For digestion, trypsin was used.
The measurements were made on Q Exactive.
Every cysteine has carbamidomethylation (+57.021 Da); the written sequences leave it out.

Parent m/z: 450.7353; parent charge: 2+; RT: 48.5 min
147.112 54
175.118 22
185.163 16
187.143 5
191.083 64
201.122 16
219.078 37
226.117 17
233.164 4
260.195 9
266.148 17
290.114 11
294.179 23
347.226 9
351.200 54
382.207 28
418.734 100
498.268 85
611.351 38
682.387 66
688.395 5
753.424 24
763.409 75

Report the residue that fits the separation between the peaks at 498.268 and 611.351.
Taking the difference yields 113.083, in agreement with leucine or isoleucine (L/I), residue mass 113.084.

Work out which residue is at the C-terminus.
That is lysine (K).

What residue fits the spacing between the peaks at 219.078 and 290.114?
gap=71.036; residue=alanine (A); residue mass=71.037

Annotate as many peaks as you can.
147.112 [y1], 191.083 [a2], 219.078 [b2], 226.117 [b3-64], 290.114 [b3], 294.179 [y2], 351.200 [y3], 418.734 [p-64^2], 498.268 [y4], 611.351 [y5], 682.387 [y6], 753.424 [y7]

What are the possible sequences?
1) M(ox)AAIFGFK, confident, 99%

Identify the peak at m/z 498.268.
The peak at m/z 498.268 comes from y4, that is, the last 4 residues (FGFK), charge 1+.

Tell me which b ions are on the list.
b2 and b3.

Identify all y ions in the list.
y1, y2, y3, y4, y5, y6 and y7.